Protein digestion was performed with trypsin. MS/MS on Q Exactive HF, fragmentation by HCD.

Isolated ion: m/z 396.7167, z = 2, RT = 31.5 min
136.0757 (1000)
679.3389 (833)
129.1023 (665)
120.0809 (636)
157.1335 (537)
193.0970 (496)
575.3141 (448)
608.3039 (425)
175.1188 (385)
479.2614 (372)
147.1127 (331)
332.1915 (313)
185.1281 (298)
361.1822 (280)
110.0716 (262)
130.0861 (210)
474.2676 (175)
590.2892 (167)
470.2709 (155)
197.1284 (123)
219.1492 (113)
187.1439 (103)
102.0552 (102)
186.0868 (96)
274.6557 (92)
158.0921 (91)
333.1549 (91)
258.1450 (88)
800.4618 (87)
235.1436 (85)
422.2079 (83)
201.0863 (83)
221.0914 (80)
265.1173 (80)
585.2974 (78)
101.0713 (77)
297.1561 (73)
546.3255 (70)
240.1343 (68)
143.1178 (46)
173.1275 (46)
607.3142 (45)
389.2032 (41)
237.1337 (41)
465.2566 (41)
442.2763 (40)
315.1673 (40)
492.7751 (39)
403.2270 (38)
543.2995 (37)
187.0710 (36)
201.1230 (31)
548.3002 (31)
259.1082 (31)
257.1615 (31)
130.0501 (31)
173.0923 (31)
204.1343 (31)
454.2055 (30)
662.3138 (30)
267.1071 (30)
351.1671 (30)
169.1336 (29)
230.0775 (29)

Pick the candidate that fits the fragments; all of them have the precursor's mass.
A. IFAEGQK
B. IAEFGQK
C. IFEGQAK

IAEFGQK, candidate B. Totals of matched b and y ions: 3 for A, 7 for B and 3 for C.

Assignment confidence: very high
What each peak is: 101.0713 is imm Q, 102.0552 is imm E, 120.0809 is imm F, 129.1023 is y1-H2O+, 130.0861 is y1-NH3+, 147.1127 is y1+, 157.1335 is a2+, 158.0921 is int GQ-CO, 173.0923 is int AE-CO, 185.1281 is b2+, 186.0868 is int GQ, 201.0863 is int AE, 240.1343 is y4++, 257.1615 is y2-H2O+, 258.1450 is y2-NH3+, 315.1673 is y3-NH3+, 332.1915 is y3+, 333.1549 is int FGQ, 479.2614 is y4+, 590.2892 is y5-H2O+, 608.3039 is y5+, 662.3138 is y6-NH3+, 679.3389 is y6+